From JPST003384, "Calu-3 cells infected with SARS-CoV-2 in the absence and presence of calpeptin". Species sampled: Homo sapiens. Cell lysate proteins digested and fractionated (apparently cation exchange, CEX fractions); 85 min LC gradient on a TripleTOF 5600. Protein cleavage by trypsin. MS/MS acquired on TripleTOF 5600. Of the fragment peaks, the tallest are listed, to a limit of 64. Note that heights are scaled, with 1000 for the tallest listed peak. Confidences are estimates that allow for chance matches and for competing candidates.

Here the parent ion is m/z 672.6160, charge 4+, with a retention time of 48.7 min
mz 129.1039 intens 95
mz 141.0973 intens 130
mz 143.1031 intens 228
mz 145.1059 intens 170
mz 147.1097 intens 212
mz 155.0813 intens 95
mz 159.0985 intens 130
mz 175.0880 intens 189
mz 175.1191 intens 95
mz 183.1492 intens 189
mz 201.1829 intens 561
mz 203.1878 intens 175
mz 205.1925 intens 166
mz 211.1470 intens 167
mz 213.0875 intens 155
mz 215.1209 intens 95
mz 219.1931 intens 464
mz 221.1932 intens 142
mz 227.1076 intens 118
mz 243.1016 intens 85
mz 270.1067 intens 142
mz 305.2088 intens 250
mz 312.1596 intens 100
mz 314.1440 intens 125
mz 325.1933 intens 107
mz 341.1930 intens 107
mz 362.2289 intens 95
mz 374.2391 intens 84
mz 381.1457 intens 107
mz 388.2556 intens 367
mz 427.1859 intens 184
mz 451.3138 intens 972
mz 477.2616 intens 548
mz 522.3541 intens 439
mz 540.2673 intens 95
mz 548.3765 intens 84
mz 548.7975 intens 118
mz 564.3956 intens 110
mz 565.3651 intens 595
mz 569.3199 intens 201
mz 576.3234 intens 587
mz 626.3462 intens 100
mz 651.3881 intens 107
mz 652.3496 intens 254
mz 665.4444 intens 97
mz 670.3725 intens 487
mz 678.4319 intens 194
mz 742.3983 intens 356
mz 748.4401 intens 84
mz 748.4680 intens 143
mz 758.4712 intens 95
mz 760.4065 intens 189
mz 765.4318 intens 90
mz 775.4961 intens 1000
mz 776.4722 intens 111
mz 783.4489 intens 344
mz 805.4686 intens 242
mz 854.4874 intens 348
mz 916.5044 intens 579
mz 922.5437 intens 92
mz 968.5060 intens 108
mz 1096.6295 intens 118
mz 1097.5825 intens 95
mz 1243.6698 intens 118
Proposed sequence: [+304.2054]-GDVPSVGLEGPDVDLQGPEAK[+304.2054] (99%)
Chemical formula: C103[13C]14H191N29[15N]2O40
Monoisotopic mass: 2686.4275 Da
Mass error: +2.7 ppm
Intensity explained: 33%
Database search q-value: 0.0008
Neutral mass: 2686.435 Da
Order not fixed by the main ion series: P4-S5, V6-G7, L8-Q16
Peak identities: internal-GPD (270.11); cleaved tag (305.21); b1 (362.23); y1 (451.31); b2 (477.26); y2 (522.35); b3 (576.32); y3 (651.39); b5-H2O (742.40); y4 (748.44); b5 (760.41); y5 (805.47); b7 (916.50); y19-NH3^2+ (1097.58); y9-NH3 (1243.67)